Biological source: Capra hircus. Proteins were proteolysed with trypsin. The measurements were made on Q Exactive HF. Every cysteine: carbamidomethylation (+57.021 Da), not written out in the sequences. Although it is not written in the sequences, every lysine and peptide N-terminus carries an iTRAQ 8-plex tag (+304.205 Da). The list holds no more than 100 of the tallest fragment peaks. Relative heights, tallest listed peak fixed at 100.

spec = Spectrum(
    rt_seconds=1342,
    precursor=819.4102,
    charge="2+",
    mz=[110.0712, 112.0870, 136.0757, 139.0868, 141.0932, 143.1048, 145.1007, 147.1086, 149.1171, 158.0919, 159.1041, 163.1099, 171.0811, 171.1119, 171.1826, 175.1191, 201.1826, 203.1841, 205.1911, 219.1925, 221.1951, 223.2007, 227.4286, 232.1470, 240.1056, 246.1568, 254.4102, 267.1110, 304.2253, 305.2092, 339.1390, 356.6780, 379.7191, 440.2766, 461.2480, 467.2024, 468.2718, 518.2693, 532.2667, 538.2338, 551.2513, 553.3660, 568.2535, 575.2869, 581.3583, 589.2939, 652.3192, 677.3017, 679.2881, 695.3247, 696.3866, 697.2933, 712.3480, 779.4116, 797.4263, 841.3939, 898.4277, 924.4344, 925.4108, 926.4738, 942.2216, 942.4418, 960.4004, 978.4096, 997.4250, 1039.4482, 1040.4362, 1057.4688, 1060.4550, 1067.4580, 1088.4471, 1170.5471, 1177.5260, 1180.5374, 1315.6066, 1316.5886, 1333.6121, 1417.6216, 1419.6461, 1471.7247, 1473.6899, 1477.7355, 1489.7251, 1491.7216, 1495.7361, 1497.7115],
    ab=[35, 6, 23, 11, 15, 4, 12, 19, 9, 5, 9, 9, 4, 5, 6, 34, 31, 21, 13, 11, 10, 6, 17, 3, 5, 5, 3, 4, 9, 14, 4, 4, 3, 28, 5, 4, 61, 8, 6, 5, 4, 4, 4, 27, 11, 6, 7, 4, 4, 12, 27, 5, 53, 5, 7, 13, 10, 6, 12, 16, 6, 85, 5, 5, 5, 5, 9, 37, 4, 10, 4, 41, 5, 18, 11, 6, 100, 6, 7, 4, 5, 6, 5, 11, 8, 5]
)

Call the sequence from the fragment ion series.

In neutral form, the 2+ precursor at m/z 819.4102 has a mass of 1636.806 Da.

y series, C-terminal end first, starting from the mass of water plus a proton (19.018):
y1 175.1191: +156.1013 = R
y2 246.1568: +71.0377 = A
y4 461.2480: +215.0912 = possibly N + T, or Q + S
y5 518.2693: +57.0213 = G
y6 575.2869: +57.0176 = G
y7 712.3480: +137.0611 = H
y8 841.3939: +129.0459 = E
y9 942.4418: +101.0479 = T
y10 1057.4688: +115.0270 = D
y11 1170.5471: +113.0783 = L/I
MH+ exceeds the last y ion by 467.27, corresponding to Y with the terminal +304.21

b series from the N-terminal end, starting value H+ (1.007):
b1 468.2718: +467.2645 = Y with the terminal +304.21
b2 581.3583: +113.0865 = L/I
b3 696.3866: +115.0283 = D
b4 797.4263: +101.0397 = T
b5 926.4738: +129.0475 = E

These singly charged ions give only part of the sequence: YLDTEHGG<gap 215.0912>AR. I and L are not distinguished.

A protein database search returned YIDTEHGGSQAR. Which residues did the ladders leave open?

SQ accounts for the 215.0912 gap (calc. 215.091).
The whole peptide comes to 1636.811 Da, against 1636.806 measured.

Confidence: 0.99
Explained peaks: 110.0712 imm H; 112.0870 imm R-NH3; 136.0757 imm Y; 158.0919 y1-NH3; 175.1191 y1; 246.1568 y2; 267.1110 internal EH; 339.1390 internal HGGS; 356.6780 y7²⁺; 440.2766 a1; 461.2480 y4; 468.2718 b1; 518.2693 y5; 532.2667 b6²⁺; 553.3660 a2; 575.2869 y6; 581.3583 b2; 589.2939 b8²⁺; 695.3247 y7-NH3; 696.3866 b3; 712.3480 y7; 779.4116 b4-H2O; 797.4263 b4; 841.3939 y8; 924.4344 y9-H2O; 925.4108 y9-NH3; 926.4738 b5; 942.4418 y9; 1039.4482 y10-H2O; 1040.4362 y10-NH3; 1057.4688 y10; 1170.5471 y11